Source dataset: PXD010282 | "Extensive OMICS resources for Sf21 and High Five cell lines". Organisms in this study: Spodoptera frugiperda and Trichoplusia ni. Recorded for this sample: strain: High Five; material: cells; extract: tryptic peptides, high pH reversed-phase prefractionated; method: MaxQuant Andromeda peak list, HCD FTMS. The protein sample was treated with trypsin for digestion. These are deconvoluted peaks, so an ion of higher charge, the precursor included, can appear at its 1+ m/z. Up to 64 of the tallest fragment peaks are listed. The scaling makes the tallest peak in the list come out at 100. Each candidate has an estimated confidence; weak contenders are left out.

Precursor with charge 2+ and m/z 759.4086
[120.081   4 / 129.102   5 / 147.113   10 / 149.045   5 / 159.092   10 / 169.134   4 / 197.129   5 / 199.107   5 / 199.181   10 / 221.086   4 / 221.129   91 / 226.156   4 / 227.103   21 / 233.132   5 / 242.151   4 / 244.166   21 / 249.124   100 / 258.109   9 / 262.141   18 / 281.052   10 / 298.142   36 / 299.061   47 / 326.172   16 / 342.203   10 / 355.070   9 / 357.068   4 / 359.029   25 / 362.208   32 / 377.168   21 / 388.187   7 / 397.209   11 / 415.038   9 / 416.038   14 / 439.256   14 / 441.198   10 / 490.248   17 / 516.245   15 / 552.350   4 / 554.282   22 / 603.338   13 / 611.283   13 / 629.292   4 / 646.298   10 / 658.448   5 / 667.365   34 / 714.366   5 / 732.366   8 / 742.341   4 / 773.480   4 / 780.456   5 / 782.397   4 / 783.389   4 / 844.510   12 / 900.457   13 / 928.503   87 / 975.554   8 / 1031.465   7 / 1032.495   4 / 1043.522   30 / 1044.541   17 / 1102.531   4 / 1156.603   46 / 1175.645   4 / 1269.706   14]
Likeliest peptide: TFIIDPVELLN[+0.9840]DK
Chance of being right: 0.99
Modifications: deamidation on N11
Calculated mass: 1516.8025 Da
Bond coverage: 10 of 12
Taxon: Trichoplusia ni
Neutral mass: 1516.803 Da
Residues whose order the peaks leave open: T1-F2, P6-V7
Peak labels: 147.113 (y(1)+), 262.141 (y(2)+), 377.168 (y(3)+), 490.248 (y(4)+), 603.338 (y(5)+), 732.366 (y(6)+), 928.503 (y(8)+), 1043.522 (y(9)+), 1156.603 (y(10)+), 1269.706 (y(11)+), 249.124 (b(2)+), 362.208 (b(3)+), 129.102 (y(1)-H2O+), 714.366 (y(6)-H2O+), 221.129 (a(2)+), 169.134 (PV-CO internal), 197.129 (PV internal), 326.172 (IDP internal), 342.203 (IID internal), 439.256 (IIDP internal), 441.198 (DPVE internal), 667.365 (PVELLN[+0.9840] internal), 120.081 (imm. F)